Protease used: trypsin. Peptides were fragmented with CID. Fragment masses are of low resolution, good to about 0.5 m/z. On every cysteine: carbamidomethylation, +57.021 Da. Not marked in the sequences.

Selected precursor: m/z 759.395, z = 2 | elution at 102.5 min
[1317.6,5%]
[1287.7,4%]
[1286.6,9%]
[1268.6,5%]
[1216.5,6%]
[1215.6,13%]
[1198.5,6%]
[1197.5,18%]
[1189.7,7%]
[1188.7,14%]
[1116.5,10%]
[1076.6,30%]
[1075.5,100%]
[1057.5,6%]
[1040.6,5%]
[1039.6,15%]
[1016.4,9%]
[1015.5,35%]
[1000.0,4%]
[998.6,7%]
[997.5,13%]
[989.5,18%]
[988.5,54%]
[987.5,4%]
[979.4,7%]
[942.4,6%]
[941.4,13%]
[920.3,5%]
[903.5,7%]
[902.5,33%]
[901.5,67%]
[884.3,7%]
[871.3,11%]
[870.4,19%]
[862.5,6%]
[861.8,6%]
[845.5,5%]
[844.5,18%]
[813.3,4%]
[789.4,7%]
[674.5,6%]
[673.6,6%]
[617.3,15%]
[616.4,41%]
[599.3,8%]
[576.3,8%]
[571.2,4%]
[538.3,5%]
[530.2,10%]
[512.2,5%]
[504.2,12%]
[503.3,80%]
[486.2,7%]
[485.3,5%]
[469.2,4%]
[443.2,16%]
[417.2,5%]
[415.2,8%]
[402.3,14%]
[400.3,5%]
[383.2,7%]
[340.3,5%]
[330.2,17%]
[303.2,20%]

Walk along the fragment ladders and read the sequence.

For precursor m/z 759.395 and charge 2+: neutral mass 1516.775 Da.

We read the y series from the C-terminus, starting from water plus a proton (19.018):
y? 303.2: +284.2 = possibly F + H, or H + M(+15.99), or K/Q + R (order not shown)
y? 402.3: +99.1 = V
y? 503.3: +101.0 = T
y? 616.4: +113.1 = L/I
y? 844.5: +228.1 = possibly D + L/I, or E + V, or M + P, or N + N (order not shown)
y? 901.5: +57.0 = G
y? 988.5: +87.0 = S
y? 1075.5: +87.0 = S
y? 1188.7: +113.2 = L/I
y? 1317.6: +128.9 = E
Delta mass, final y ion to intact peptide (MH+): 200.2 = possibly A + E, or L/I + S, or T + V (order not shown)

In the b series, reading runs from the N-terminus and begins at a proton (1.007):
b? 330.2: +329.2 = a gap, left open
b? 443.2: +113.0 = L/I
b? 530.2: +87.0 = S
b? 617.3: +87.1 = S
b? 789.4: +172.1 = possibly A + T, or D + G (order not shown)
b? 1015.5: +226.1 = possibly E + P, or L/I + L/I (order not shown)
b? 1116.5: +101.0 = T
b? 1215.6: +99.1 = V
b? 1286.6: +71.0 = A
What remains between the final b ion and the whole peptide (MH+, less water)? 213.2 = possibly G + R, or N + V (order not shown)

Between the cleavages of b 789.4 and y 844.5, by the precursor mass: 115.1 = D
Between the cleavages of b 789.4 and y 616.4, by the precursor mass: 113.0 = L/I

Reading, N- to C-terminus: [200.2]ELSSGDLLTVA[213.2] (unresolved stretches are given as masses). L is written for L/I.

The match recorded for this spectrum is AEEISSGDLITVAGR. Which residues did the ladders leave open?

200.2: AE, 200.080 by calculation
213.2: GR, 213.123 by calculation
Calculated mass 1516.773 Da; observed 1516.775 Da.

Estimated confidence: almost certain
Peak annotations:
m/z 303.2: y3
m/z 402.3: y4
m/z 503.3: y5
m/z 616.4: y6
m/z 844.5: y8
m/z 901.5: y9
m/z 988.5: y10
m/z 1075.5: y11
m/z 538.3: y11++
m/z 1188.7: y12
m/z 1317.6: y13
m/z 330.2: b3
m/z 443.2: b4
m/z 530.2: b5
m/z 617.3: b6
m/z 789.4: b8
m/z 1015.5: b10
m/z 1116.5: b11
m/z 1215.6: b12
m/z 1286.6: b13
m/z 485.3: y5-H2O
m/z 486.2: y5-NH3
m/z 1057.5: y11-H2O
m/z 512.2: b5-H2O
m/z 599.3: b6-H2O
m/z 884.3: b9-H2O
m/z 997.5: b10-H2O
m/z 1268.6: b13-H2O
m/z 415.2: a4
m/z 987.5: a10
m/z 504.2: y5 M+1
m/z 845.5: y8 M+1
m/z 989.5: y10 M+1
m/z 998.6: b10-H2O M+1
m/z 1016.4: b10 M+1
m/z 1076.6: y11 M+1
m/z 1189.7: y12 M+1
m/z 1216.5: b12 M+1
m/z 1287.7: b13 M+1